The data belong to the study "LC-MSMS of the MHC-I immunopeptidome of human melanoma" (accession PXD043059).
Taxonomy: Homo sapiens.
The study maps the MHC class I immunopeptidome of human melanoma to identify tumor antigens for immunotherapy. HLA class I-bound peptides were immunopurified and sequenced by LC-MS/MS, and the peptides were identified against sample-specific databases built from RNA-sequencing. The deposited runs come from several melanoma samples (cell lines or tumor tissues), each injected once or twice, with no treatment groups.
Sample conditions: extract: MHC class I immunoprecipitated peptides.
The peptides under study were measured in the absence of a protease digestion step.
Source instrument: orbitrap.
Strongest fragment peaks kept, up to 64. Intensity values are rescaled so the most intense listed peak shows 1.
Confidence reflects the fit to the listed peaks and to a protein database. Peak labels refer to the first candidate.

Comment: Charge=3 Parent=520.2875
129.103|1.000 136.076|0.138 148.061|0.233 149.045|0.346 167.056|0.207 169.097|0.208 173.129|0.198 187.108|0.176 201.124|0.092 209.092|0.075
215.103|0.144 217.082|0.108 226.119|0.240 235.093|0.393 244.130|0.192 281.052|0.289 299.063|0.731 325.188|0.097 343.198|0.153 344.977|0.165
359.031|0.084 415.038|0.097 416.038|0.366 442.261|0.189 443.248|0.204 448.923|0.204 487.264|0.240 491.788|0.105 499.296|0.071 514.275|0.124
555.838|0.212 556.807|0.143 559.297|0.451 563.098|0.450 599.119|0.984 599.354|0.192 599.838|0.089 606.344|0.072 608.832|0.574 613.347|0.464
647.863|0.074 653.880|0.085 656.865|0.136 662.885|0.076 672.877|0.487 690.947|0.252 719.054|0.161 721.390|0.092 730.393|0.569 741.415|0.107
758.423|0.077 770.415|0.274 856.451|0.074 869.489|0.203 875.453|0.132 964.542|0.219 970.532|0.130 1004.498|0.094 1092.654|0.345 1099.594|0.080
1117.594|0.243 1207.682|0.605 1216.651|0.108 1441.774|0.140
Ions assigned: 148.061 = y1 | 235.093 = y2 | 875.453 = y7 | 1004.498 = y8 | 1117.594 = y9 | 559.297 = y9++ | 1216.651 = y10 | 608.832 = y10++ | 672.877 = y11++ | 448.923 = y11+++ | 730.393 = y12++ | 487.264 = y12+++ | 215.103 = b2 | 343.198 = b3 | 606.344 = b10++ | 662.885 = b11++ | 217.082 = y2-H2O | 1441.774 = y12-H2O | 721.390 = y12-H2O++ | 325.188 = b3-H2O | 653.880 = b11-H2O++ | 187.108 = a2
First choice: VDKVLERDQKLSE 0.99
Modified residues: none
Elemental formula: C66H115N19O24
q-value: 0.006